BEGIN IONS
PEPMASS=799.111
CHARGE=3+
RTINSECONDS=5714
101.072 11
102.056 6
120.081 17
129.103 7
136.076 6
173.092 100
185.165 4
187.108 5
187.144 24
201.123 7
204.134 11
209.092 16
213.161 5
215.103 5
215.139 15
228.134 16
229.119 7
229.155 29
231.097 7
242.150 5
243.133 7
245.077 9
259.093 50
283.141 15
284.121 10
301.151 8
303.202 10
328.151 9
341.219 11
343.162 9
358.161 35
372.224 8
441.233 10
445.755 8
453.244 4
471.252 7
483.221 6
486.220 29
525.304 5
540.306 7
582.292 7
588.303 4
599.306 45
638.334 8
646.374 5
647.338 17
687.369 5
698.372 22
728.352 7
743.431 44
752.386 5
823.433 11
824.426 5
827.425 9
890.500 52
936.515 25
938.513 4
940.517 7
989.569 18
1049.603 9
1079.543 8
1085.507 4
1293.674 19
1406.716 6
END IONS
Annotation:
204.134	y2 +GK
303.202	y3 +V
646.374	y6 +TEI
743.431	y7 +P
372.224	y7(2+)
890.500	y8 +F
445.755	y8(2+)
989.569	y9 +V
215.139	b2 +TL
752.386	b7
823.433	b8 +A
936.515	b9 +I
1049.603	b10 +L
525.304	b10(2+)
1293.674	b12 +ED
647.338	b12(2+)
129.103	y1-18
187.108	y2-17
638.334	b12-18(2+)
187.144	a2
328.151	internal PTE
358.161	internal LED
441.233	internal PTEI
540.306	internal PTEIV
102.056	imm. E
120.081	imm. F
Match: TLTAVHEAILEDLVFPTEIVGK [near certain]
Chemical formula: C110H179N25O34

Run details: Species: Marchantia polymorpha. Protease used: trypsin. Instrument: Q Exactive, HCD.